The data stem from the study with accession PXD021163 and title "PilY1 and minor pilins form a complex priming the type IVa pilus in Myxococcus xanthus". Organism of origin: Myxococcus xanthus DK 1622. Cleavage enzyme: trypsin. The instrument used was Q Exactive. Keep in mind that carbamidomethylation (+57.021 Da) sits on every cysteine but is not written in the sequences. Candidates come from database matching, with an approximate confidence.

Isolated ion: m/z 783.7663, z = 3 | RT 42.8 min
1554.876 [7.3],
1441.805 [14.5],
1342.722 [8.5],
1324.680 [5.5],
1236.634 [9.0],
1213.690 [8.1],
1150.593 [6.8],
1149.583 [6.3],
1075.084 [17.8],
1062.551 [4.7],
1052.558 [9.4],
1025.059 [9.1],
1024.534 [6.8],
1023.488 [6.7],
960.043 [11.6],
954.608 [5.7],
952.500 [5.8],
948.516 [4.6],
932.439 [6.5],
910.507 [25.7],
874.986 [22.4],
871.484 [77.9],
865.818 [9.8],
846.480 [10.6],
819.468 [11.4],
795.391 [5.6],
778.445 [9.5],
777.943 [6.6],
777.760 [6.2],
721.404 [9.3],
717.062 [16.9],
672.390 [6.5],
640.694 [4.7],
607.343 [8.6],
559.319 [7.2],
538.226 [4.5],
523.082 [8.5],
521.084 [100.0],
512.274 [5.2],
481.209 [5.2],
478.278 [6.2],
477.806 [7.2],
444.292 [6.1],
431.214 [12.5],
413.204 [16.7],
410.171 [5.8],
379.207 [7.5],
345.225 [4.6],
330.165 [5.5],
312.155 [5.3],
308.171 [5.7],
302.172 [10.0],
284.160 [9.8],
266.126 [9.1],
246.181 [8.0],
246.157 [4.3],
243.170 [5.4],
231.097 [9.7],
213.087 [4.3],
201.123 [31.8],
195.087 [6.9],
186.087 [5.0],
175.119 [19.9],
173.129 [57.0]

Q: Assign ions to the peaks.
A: 246.18 y2 +VK; 954.61 y8; 477.81 y8^2; 1213.69 y11 +SGD; 607.34 y11^2; 1342.72 y12 +E; 1441.81 y13 +V; 721.40 y13^2; 1554.88 y14 +I; 777.94 y14^2; 846.48 y15^2 +H; 874.99 y16^2 +G; 910.51 y17^2 +A; 960.04 y18^2 +V; 1075.08 y20^2 +TE; 717.06 y20^3; 201.12 b2 +SL; 302.17 b3 +T; 431.21 b4 +E; 795.39 b8; 1052.56 b20^2; 284.16 b3-18; 413.20 b4-18; 512.27 b5-18; 173.13 a2; 777.76 precursor-18^3; 195.09 int GH; 213.09 int TE-18; 231.10 int TE; 266.13 int AGH; 308.17 int GHI; 312.16 int TEV-18; 330.17 int TEV; 379.21 int AGHI; 778.45 y14^2 13C

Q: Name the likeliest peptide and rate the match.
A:
* SLTEVAGHIVESGDLTRPIQVK: very high